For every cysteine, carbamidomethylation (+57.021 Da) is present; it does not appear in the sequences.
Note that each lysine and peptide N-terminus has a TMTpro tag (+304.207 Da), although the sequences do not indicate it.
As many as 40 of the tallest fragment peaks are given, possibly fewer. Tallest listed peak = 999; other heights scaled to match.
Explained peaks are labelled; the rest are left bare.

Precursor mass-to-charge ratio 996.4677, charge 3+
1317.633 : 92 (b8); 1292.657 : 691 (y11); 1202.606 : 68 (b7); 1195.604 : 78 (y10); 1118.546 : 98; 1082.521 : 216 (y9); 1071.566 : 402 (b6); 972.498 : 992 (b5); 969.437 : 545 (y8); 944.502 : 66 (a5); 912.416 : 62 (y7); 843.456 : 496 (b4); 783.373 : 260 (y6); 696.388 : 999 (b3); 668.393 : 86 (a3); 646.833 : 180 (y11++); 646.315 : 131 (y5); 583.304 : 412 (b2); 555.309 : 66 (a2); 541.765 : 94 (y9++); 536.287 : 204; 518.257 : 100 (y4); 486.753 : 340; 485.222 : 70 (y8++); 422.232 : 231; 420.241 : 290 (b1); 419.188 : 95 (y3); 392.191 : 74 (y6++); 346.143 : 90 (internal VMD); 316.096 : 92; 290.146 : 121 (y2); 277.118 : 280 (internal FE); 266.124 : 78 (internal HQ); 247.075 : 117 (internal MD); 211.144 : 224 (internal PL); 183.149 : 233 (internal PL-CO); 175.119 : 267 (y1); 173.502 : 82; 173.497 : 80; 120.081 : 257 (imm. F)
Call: DYIFEVMDCSMPLIGEHQVEDR (0.99)
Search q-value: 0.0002
Observed mass: 2986.381 Da

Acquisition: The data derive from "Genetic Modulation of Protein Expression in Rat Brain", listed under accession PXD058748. The sample originates from Rattus norvegicus. The sample: material: whole brain. Proteins were proteolysed with trypsin. Instrument: Orbitrap Fusion; fragmentation: HCD.